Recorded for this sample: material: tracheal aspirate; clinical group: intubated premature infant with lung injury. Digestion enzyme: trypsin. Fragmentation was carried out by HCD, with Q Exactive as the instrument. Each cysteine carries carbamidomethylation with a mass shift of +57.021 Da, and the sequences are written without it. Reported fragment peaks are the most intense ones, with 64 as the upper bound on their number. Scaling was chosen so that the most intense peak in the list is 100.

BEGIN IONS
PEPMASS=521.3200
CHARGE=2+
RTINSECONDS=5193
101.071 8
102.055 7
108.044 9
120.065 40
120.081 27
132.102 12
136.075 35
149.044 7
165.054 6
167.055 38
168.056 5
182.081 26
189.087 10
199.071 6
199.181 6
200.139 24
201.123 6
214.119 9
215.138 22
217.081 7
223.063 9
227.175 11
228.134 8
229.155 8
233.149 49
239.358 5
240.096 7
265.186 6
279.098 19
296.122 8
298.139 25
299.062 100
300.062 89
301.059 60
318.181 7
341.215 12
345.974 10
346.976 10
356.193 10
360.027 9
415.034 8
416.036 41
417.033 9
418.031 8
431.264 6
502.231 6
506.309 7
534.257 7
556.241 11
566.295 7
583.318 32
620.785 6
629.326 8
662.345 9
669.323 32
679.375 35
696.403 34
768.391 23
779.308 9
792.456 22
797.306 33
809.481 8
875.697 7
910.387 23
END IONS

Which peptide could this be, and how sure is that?
NLQNLLILT (confidence 99%)

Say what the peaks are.
Q immonium at 101.071; y1-H2O+ at 102.055; y1+ at 120.065; a2+ at 200.139; y2-H2O+ at 215.138; b2+ at 228.134; y2+ at 233.149; int NLL at 341.215; b3+ at 356.193; b5-NH3+ at 566.295; b5+ at 583.318; b6-NH3+ at 679.375; b6+ at 696.403; b7-NH3+ at 792.456; b7+ at 809.481

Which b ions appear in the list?
b2, b3, b5, b6 and b7.

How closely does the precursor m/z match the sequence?
theoretical_mz=521.3188; error=+2.4 ppm.